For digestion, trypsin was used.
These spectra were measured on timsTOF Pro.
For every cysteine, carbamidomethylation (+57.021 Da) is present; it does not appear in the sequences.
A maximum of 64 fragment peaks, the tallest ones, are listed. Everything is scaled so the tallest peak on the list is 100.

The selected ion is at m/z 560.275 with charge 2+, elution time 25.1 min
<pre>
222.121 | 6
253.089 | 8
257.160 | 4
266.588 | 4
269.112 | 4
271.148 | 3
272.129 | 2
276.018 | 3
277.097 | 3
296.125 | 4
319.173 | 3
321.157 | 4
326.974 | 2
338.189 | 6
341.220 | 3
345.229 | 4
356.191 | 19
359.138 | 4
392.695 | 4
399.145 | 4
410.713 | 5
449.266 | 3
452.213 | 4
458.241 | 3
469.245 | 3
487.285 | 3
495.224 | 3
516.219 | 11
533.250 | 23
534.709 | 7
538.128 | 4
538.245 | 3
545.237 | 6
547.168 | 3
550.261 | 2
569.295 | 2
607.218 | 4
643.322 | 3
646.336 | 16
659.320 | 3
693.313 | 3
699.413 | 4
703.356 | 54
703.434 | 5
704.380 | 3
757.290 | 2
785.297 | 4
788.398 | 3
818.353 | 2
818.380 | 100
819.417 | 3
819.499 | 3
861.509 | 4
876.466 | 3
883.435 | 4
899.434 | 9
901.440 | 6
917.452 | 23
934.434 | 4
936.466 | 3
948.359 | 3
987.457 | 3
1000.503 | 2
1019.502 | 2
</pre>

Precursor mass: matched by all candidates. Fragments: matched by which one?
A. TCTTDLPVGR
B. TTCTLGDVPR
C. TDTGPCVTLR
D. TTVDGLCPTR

D

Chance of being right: 99%
Fragment ions:
ion	m/z
y3-NH3	356.191
internal CPT	359.138
y4-NH3	516.219
y4	533.250
b6-H2O	569.295
y5	646.336
y6	703.356
y7	818.380
y8-H2O	899.434
y8	917.452